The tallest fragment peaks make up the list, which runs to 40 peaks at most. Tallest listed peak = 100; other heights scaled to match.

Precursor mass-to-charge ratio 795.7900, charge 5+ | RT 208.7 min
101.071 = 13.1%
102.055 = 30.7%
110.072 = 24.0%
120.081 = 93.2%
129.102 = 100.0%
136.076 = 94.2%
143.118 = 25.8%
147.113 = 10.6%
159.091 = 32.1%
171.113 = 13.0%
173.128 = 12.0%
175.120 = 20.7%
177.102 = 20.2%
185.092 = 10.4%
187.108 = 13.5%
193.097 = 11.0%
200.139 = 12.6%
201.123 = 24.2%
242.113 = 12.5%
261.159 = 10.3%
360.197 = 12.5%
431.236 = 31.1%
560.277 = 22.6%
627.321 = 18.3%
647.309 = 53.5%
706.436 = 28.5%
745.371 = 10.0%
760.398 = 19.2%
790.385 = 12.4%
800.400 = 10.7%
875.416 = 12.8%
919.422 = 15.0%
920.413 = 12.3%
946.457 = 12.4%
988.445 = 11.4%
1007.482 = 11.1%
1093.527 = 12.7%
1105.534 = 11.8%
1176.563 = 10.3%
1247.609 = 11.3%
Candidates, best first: {"DVRQQYESVAAKNLQ[Deamidated]EAEEWYKSKFADLSEAANR": "65%", "DVRQQYESVAAKNLQEAEEWYKSKFADLSEAANR selected as M+1": "20%", "DVRQQYESVAAKN[Deamidated]LQEAEEWYKSKFADLSEAANR": "15%"}
Protein: Vimentin (VIM, P08670)
Position in protein: 271-304
Annotated peaks, assuming the first:
101.071 = 13.1% (immonium Q)
102.055 = 30.7% (immonium E)
110.072 = 24.0% (unassigned)
120.081 = 93.2% (immonium F)
129.102 = 100.0% (unassigned)
136.076 = 94.2% (immonium Y)
143.118 = 25.8% (internal-VA-CO)
147.113 = 10.6% (unassigned)
159.091 = 32.1% (immonium W)
171.113 = 13.0% (internal-VA)
173.128 = 12.0% (internal-LS-CO)
175.120 = 20.7% (y(1))
177.102 = 20.2% (b(3)-H2O++)
185.092 = 10.4% (unassigned)
187.108 = 13.5% (a(2))
193.097 = 11.0% (unassigned)
200.139 = 12.6% (internal-AK)
201.123 = 24.2% (internal-LS)
242.113 = 12.5% (unassigned)
261.159 = 10.3% (unassigned)
360.197 = 12.5% (y(3))
431.236 = 31.1% (y(4))
560.277 = 22.6% (y(5))
627.321 = 18.3% (b(5))
647.309 = 53.5% (y(6))
706.436 = 28.5% (unassigned)
745.371 = 10.0% (b(13)++)
760.398 = 19.2% (y(7))
790.385 = 12.4% (b(6))
800.400 = 10.7% (y(14)++)
875.416 = 12.8% (y(8))
919.422 = 15.0% (b(7))
920.413 = 12.3% (unassigned)
946.457 = 12.4% (y(9))
988.445 = 11.4% (b(8)-H2O)
1007.482 = 11.1% (unassigned)
1093.527 = 12.7% (y(10))
1105.534 = 11.8% (b(9))
1176.563 = 10.3% (b(10))
1247.609 = 11.3% (b(11))

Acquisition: Source organism: Homo sapiens. The sample: material: peripheral blood mononuclear cells; treatment: inflammatory stimulation; extract: nuclear proteins; method: Q Exactive LC-MS/MS. The digest was prepared with trypsin. Frag. method: HCD.